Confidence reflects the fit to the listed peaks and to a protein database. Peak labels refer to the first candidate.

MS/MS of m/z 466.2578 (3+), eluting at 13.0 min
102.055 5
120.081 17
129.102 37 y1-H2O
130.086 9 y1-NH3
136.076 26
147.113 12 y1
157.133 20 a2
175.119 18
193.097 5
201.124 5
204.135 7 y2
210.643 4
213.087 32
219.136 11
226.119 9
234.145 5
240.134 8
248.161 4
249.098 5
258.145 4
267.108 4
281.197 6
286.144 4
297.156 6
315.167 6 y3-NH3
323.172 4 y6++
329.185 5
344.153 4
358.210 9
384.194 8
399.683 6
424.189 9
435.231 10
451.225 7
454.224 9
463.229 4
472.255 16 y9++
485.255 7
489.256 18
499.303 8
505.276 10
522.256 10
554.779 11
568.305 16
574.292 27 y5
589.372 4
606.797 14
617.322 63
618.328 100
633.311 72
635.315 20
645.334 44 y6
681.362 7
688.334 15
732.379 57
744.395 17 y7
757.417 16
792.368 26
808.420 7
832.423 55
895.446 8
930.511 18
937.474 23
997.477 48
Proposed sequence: ALPATAQVANQQGK (prob. 0.90)
PTMs: none | Chemical formula: C59H101N19O20 | Theoretical neutral mass: 1395.7470 Da | Mass error: +3.2 ppm | Matched intensity: 18% | Bond coverage: 6 of 13 | Protein match: NADH:ubiquinone reductase (non-electrogenic) (CHLRE_19g750547v5, A0A2K3CNE3) | Protein positions: 525-538 | Taxon: Chlamydomonas reinhardtii | Observed mass: 1395.752 Da | Order taken from the database: A1-T5, A6-Q7, N10-Q12

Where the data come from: Sample species: Chlamydomonas reinhardtii. Protease used: trypsin. Instrument | Q Exactive HF.